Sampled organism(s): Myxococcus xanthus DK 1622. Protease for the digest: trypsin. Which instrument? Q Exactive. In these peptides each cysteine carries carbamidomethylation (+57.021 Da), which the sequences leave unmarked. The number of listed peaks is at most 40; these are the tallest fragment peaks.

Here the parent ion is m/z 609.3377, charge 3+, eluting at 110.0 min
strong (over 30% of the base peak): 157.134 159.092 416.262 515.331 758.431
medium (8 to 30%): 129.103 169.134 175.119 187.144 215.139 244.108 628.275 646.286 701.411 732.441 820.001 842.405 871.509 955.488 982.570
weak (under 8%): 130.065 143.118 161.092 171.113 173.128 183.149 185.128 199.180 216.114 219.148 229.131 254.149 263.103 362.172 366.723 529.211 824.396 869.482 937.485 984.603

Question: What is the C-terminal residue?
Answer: Arginine, R.

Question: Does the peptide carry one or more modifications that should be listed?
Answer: No modification to report.

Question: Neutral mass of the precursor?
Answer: In daltons, 1824.991, from (m/z − 1.00728) × 3.

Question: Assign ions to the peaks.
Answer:
- int. LG-CO, 143.12
- int. LA-CO, 157.13
- imm(W), 159.09
- int. LG, 171.11
- y1, 175.12
- int. LA, 185.13
- a2, 187.14
- b2, 215.14
- int. GW-CO, 216.11
- y2-NH3, 229.13
- int. GW, 244.11
- int. GPV, 254.15
- y4, 416.26
- y5, 515.33
- b6-H2O, 628.28
- b6, 646.29
- y6, 701.41
- y7, 758.43
- b8-H2O, 824.40
- b8, 842.41
- y8, 871.51
- b9-H2O, 937.49
- b9, 955.49
- y9, 984.60

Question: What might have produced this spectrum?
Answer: TLVCDGPVLLGWVGLAR
How sure: 99%
Runners-up: nothing close

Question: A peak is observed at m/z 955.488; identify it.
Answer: Peak m/z 955.488 -> b9: the first 9 residues (TLVCDGPVL), charge 1+.

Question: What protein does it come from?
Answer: Transcriptional regulator, LuxR family (MXAN_6889, Q1CX69), residues 169 to 185.